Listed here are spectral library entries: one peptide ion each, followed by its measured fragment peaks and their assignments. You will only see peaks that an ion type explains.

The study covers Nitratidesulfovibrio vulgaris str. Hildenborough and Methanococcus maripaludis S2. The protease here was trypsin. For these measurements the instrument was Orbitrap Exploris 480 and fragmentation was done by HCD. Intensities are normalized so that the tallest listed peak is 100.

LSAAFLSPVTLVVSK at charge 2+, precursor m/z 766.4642
mass_to_charge: 120.081 | rel_int: 34 | assignment: imm F
mass_to_charge: 129.103 | rel_int: 79 | assignment: y1-H2O+
mass_to_charge: 130.087 | rel_int: 21 | assignment: y1-NH3+
mass_to_charge: 147.114 | rel_int: 38 | assignment: y1+
mass_to_charge: 173.130 | rel_int: 13 | assignment: a2+
mass_to_charge: 183.114 | rel_int: 18 | assignment: b2-H2O+
mass_to_charge: 201.124 | rel_int: 18 | assignment: b2+
mass_to_charge: 230.116 | rel_int: 16 | assignment: SAA internal
mass_to_charge: 254.151 | rel_int: 44 | assignment: b3-H2O+
mass_to_charge: 272.162 | rel_int: 23 | assignment: b3+
mass_to_charge: 343.200 | rel_int: 20 | assignment: b4+
mass_to_charge: 377.185 | rel_int: 15 | assignment: SAAF internal
mass_to_charge: 432.283 | rel_int: 10 | assignment: y4+
mass_to_charge: 462.275 | rel_int: 18 | assignment: a5+
mass_to_charge: 472.259 | rel_int: 17 | assignment: b5-H2O+
mass_to_charge: 490.269 | rel_int: 21 | assignment: b5+
mass_to_charge: 842.541 | rel_int: 70 | assignment: y8+
mass_to_charge: 929.573 | rel_int: 100 | assignment: y9+
mass_to_charge: 1042.659 | rel_int: 59 | assignment: y10+
mass_to_charge: 1189.725 | rel_int: 41 | assignment: y11+
Confidence in the match: firm, 98%